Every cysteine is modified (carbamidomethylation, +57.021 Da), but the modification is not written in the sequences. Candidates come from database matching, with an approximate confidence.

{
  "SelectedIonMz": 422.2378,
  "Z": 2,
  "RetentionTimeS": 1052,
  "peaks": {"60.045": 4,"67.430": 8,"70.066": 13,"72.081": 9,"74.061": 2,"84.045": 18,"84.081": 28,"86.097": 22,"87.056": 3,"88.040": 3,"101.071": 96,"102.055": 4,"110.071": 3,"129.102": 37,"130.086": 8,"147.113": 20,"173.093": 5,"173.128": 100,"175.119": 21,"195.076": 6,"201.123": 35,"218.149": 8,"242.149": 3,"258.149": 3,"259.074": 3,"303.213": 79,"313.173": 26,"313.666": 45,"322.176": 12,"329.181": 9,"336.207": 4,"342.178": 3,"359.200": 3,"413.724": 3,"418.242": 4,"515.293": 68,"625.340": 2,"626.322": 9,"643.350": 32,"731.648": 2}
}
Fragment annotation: 175.119 y1 | 303.213 y2 | 418.242 y3 | 515.293 y4 | 258.149 y4(2+) | 643.350 y5 | 322.176 y5(2+) | 201.123 b2 | 329.181 b3 | 625.340 y5-18 | 626.322 y5-17 | 313.173 y5-18(2+) | 313.666 y5-17(2+) | 60.045 a1 | 173.128 a2 | 413.724 precursor-17(2+) | 242.149 int(LQ) | 70.066 imm P | 84.045 imm Q-17 | 84.081 imm K-17 | 86.097 imm L/I | 88.040 imm D | 101.071 imm Q
Top hit: SLQPDKR
Reliability: 99%
Modified residues: none
Chemical formula: C35H62N12O12
Monoisotopic mass: 842.4610 Da
Mass error: +0.0 ppm
Matched intensity: 83%
Cleavages seen: 5 of 6
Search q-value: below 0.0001
Organism: Homo sapiens
Precursor neutral mass: 842.461 Da
Order not shown by the fragments: S1-L2

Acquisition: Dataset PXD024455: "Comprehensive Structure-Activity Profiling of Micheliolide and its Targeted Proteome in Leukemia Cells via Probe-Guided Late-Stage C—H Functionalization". Sample organism: Homo sapiens. Conditions of this sample: strain: M9-ENL1; material: cell lysate; extract: neutravidin pull-down with biotinylated micheliolide probe. The protein sample was treated with trypsin for digestion. Run on Q Exactive Plus, fragmented with HCD.